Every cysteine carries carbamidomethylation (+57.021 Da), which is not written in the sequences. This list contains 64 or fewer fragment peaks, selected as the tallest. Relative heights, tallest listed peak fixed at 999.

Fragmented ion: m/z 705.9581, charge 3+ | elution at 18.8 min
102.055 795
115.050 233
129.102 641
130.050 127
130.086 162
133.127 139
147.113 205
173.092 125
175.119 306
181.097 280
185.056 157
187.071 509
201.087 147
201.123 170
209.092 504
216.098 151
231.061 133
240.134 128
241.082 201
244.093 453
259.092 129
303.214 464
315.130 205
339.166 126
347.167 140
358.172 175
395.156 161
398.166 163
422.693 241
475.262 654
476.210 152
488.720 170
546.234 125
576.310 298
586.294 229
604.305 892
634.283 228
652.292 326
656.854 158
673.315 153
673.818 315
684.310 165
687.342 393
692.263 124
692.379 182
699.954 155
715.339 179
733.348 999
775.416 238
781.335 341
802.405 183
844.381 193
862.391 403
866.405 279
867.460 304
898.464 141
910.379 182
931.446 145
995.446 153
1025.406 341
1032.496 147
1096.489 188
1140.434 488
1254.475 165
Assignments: 102.055 immonium E, 129.102 y1-H2O+, 130.086 y1-NH3+, 147.113 y1+, 181.097 a2+, 187.071 internal GE, 209.092 b2+, 216.098 internal NE-CO, 231.061 internal DD, 241.082 internal EE-H2O, 244.093 internal NE, 259.092 internal EE, 303.214 y2+, 358.172 y6-H2O++, 395.156 b4+, 422.693 y7-H2O++, 475.262 y4+, 488.720 y8++, 546.234 y9++, 586.294 y5-H2O+, 604.305 y5+, 634.283 b6-H2O+, 652.292 b6+, 692.263 b12++, 699.954 prec-H2O+++, 715.339 y6-H2O+, 733.348 y6+, 781.335 b7+, 844.381 y7-H2O+, 862.391 y7+, 910.379 b8+, 1025.406 b9+, 1140.434 b10+, 1254.475 b11+
Candidate: [Gln->pyro-Glu]-QPGEKEEEDDNEEEGDRK
Match confidence: high
Next best: -
Modified residues: cyclisation to pyroglutamate on the N-terminus
Monoisotopic mass: 2114.8512 Da
Precursor error: +0.6 ppm
Bonds covered: 13 of 17
Protein's organism: Homo sapiens
Measured neutral mass: 2114.852 Da
Residues the ladder does not order: Q1-P2, G3-E4, K5-E6, G15-D16

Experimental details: The biological source of the sample is Homo sapiens. Sample details: material: T lymphocyte nuclei; extract: TiO2 phosphopeptide enrichment; silac mix: resting vs IL-2 stimulated 5 min. Protease used: trypsin. Fragmented by HCD.